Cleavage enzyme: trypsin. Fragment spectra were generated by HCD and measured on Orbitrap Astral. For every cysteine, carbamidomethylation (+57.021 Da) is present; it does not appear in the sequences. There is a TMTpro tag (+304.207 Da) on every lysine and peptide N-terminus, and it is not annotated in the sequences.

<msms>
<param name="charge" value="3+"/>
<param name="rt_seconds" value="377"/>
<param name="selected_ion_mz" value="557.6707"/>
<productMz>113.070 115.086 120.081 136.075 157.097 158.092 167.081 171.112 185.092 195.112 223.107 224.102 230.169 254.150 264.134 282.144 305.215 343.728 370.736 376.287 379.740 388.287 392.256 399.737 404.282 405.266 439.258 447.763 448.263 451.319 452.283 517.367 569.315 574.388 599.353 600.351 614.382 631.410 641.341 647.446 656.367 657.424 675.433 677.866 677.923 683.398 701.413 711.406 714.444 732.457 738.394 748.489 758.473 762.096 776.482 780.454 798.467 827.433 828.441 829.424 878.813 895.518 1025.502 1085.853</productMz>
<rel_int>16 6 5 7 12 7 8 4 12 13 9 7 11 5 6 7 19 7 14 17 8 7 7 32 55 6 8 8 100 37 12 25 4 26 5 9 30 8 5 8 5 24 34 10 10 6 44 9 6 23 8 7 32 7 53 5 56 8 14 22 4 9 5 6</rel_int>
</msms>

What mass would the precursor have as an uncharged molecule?
The m/z less the proton mass (1.00728), all multiplied by 3, is 1669.990 Da.

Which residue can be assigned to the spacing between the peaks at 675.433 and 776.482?
Observed 101.049, residue mass 101.048, matched to threonine (T).

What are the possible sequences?
VLGTTPPSYK
Est. probability: 0.99

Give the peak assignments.
136.08 Y immonium, 157.10 int(PS-CO), 167.08 int(PS-H2O), 171.11 int(LG), 185.09 int(PS), 195.11 int(PP), 264.13 int(PPS-H2O), 282.14 int(PPS), 305.22 tag ion, 376.29 a1, 399.74 y4 2+, 404.28 b1, 439.26 y5-H2O 2+, 448.26 y5 2+, 451.32 y1, 517.37 b2, 574.39 b3, 614.38 y2, 657.42 b4-H2O, 675.43 b4, 683.40 y3-H2O, 701.41 y3, 748.49 a5, 758.47 b5-H2O, 776.48 b5, 780.45 y4-H2O, 798.47 y4, 895.52 y5

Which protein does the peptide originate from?
Hyaluronan and proteoglycan link protein 2 (HAPLN2, Q9GZV7), residues 58 to 67.

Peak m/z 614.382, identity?
m/z 614.382 corresponds to y2, i.e. the last 2 residues (YK), charge 1+.

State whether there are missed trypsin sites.
No missed cleavages.

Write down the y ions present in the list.
y1, y2, y3, y4 and y5.